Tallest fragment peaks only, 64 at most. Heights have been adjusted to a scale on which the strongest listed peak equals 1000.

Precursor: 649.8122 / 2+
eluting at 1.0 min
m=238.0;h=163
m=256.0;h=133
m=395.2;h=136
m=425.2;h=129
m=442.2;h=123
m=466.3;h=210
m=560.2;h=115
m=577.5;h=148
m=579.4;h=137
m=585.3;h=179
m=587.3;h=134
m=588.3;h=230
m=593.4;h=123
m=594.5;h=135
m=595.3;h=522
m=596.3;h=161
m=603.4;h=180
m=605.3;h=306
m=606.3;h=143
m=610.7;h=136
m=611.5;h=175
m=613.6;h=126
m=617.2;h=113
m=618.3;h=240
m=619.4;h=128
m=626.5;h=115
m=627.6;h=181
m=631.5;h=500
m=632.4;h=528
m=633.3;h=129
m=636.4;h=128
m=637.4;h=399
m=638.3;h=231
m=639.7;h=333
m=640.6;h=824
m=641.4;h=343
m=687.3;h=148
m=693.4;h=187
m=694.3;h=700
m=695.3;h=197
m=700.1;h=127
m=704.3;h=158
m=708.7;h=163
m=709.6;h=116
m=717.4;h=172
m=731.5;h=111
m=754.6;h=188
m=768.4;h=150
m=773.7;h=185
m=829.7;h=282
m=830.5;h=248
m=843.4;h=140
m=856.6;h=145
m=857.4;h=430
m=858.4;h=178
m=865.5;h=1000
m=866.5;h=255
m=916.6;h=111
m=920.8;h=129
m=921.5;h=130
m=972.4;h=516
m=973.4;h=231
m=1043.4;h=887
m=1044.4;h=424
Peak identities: 395.2 (y3 +FTK); 466.3 (y4 +A); 595.3 (y5 +E); 694.3 (y6 +V); 857.4 (y7 +Y); 972.4 (y8 +D); 1043.4 (y9 +A); 579.4 (y10++ +N); 256.0 (b2 +(+42.01)-VN); 442.2 (b4 +AD); 605.3 (b5 +Y); 704.3 (b6 +V); 238.0 (b2-H2O); 425.2 (b4-NH3); 587.3 (b5-H2O); 588.3 (b5-NH3); 687.3 (b6-NH3); 640.6 (prec-H2O++); 596.3 (y5 isotope); 606.3 (b5 isotope); 695.3 (y6 isotope); 858.4 (y7 isotope); 973.4 (y8 isotope); 1044.4 (y9 isotope)
First choice: (+42.01)-VNADYVEAFTK (confidence 50%)
Precursor neutral mass: 1297.610 Da

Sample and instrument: The proteins had been digested by trypsin. The experiment used LTQ Orbitrap Velos as its mass spectrometer. MS2 resolution: low (0.5 m/z tolerance).